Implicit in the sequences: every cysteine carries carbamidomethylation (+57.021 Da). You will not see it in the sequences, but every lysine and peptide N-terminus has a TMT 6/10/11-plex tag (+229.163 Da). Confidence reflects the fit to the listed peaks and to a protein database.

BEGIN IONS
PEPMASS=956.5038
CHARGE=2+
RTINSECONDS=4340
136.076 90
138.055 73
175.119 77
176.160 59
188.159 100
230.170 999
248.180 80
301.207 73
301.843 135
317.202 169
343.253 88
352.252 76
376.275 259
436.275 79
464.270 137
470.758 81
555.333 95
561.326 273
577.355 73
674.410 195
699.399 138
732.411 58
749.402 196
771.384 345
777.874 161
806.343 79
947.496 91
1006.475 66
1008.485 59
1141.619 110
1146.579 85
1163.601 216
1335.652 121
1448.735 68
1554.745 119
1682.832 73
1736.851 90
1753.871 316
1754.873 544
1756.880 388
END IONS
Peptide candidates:
1. SFLGDQQFFAGSK and a sodium ion in place of a proton (+21.982 Da), position not fixed by the fragments (toss-up)
Labelled peaks: 230.17 intact tag, 317.20 b1, 376.28 y1, 436.28 a2, 464.27 b2, 577.36 b3, 771.38 b5, 947.50 p-H2O^2, 1141.62 y8, 1335.65 y10, 1448.74 y11

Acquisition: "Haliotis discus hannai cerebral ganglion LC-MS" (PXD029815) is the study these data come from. The analysed material came from Haliotis discus hannai. The sample: run type: fraction series; material: cerebral ganglion; time of day: 00:00 (group D) and 12:00 (group L) mixed in TMT set. The protease used was trypsin. MS instrument: LTQ FT | fragmentation: HCD.